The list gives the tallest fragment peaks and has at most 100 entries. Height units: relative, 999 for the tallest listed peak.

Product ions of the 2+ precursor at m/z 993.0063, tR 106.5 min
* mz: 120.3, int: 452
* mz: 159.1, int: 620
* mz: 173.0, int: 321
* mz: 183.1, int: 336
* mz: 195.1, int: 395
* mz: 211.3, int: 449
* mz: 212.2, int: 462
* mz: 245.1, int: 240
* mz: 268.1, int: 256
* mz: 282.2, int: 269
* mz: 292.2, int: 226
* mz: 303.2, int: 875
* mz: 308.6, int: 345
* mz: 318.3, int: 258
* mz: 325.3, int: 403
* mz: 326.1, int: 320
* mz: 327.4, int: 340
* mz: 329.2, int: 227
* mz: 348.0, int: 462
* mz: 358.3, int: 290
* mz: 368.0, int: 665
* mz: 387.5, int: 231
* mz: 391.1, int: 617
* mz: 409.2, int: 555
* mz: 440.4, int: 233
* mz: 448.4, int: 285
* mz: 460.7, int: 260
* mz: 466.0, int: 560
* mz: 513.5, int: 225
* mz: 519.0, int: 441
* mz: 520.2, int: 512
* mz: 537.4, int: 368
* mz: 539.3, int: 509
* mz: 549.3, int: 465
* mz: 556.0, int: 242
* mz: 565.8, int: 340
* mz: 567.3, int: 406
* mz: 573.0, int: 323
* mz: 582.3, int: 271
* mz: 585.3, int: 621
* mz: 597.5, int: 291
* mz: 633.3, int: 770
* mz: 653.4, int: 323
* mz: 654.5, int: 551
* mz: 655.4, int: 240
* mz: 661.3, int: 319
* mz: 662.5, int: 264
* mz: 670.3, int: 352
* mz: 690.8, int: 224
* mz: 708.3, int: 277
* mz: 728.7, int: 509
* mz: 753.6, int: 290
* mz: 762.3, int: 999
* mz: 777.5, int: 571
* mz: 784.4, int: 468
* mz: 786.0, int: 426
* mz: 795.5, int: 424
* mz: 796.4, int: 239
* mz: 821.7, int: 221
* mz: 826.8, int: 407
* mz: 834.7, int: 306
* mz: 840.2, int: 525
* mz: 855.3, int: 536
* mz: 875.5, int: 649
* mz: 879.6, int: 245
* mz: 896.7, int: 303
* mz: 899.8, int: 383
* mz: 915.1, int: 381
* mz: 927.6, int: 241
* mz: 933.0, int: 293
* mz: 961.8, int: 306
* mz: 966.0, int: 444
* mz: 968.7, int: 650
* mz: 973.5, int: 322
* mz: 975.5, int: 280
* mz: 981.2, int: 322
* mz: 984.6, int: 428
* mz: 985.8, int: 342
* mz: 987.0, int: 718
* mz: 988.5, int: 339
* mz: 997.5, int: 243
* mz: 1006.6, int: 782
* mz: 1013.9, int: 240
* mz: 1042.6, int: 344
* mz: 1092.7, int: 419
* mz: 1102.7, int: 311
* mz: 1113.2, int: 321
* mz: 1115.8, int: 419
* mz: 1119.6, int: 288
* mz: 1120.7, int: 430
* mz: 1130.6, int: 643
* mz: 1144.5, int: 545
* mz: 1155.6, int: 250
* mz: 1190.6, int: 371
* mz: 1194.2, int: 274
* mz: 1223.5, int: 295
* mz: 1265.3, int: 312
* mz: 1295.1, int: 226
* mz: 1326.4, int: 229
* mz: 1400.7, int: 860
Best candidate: [Gln->pyro-Glu]-QLTTGTPIALMIENTDQR
Confidence in the match: 0.99
PTMs: cyclisation to pyroglutamate on the N-terminus
Formula: C84H141N23O30S
Precursor error: +2.3 ppm
Share of listed intensity explained: 20%
Bonds covered: 8 of 17
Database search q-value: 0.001
Source protein: Chorismate synthase (aroC, A9W6U7)
Species: Methylorubrum extorquens
Precursor neutral mass: 1983.998 Da
Residues the ladder does not order: Q1-T6, P7-I8, N14-D16, Q17-R18
Explained peaks: y2 (303.2); b4-H2O (409.2); b6-H2O (567.3); b6 (585.3); y5 (633.3); y6 (762.3); b8 (795.5); b8+i (796.4); y15-H2O²⁺ (821.7); y7 (875.5); y8 (1006.6); y9 (1119.6); y10 (1190.6); y12 (1400.7)

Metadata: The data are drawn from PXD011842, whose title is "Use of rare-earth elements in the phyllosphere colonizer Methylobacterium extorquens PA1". The analysed material came from Methylorubrum extorquens PA1. Experimental condition: strain: PA1; material: bacterial cells. Protease: trypsin. Fragmentation: HCD; instrument: Orbitrap Fusion. MS2 resolution: low (0.5 m/z tolerance).